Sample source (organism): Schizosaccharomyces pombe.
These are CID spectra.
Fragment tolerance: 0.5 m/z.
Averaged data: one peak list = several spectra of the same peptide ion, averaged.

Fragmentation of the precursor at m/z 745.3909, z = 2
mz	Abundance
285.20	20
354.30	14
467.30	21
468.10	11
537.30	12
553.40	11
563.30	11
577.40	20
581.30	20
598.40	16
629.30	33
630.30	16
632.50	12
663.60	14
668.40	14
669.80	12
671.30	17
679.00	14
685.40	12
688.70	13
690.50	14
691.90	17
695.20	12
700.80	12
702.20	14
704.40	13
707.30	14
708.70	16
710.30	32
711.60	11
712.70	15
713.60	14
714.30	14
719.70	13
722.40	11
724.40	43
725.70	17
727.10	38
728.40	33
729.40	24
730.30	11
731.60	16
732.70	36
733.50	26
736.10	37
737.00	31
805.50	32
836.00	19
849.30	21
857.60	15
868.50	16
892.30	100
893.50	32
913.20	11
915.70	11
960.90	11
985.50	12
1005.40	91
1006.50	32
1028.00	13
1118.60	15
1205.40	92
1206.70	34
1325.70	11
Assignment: NGISIISDIDDTVK
Probability: 99%
PTMs: none; Molecular formula: C63H108N16O25; Theoretical neutral mass: 1488.7672 Da; Matched intensity: 39%; Bond coverage: 7 of 13
Fragment ions: 285.20 -> b3, 467.30 -> b5-18, 577.40 -> y5, 581.30 -> b6-17, 598.40 -> b6, 668.40 -> b7-17, 685.40 -> b7, 690.50 -> y6, 736.10 -> parent-18(2+), 805.50 -> y7, 892.30 -> y8, 1005.40 -> y9, 1006.50 -> y9 M+1, 1118.60 -> y10, 1205.40 -> y11, 1325.70 -> b13-18